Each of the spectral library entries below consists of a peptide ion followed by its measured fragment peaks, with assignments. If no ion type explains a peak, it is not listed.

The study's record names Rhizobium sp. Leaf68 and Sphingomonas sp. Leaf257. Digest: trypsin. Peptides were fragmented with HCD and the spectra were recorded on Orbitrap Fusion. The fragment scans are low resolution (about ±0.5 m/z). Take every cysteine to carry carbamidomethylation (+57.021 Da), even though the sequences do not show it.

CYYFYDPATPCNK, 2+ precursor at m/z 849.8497
-----
129.07	9 "y1-H2O"
133.11	7 "a1"
136.02	19 "imm. Y"
261.19	9 "y2"
296.13	93 "a2"
324.08	63 "b2"
421.28	7 "y3"
459.25	11 "a3"
487.24	100 "b3"
488.26	10 "b3 iso1"
500.23	8 "y4-H2O"
501.27	11 "y4-NH3"
518.26	93 "y4"
519.24	16 "y4 iso1"
602.35	7 "y5-NH3"
606.26	9 "a4"
619.25	14 "y5"
634.24	11 "b4"
690.35	7 "y6"
787.37	65 "y7"
788.29	22 "y7 iso1"
840.78	16 "p-H2O++"
902.41	11 "y8"
1065.44	9 "y9"
-----
Confidence: high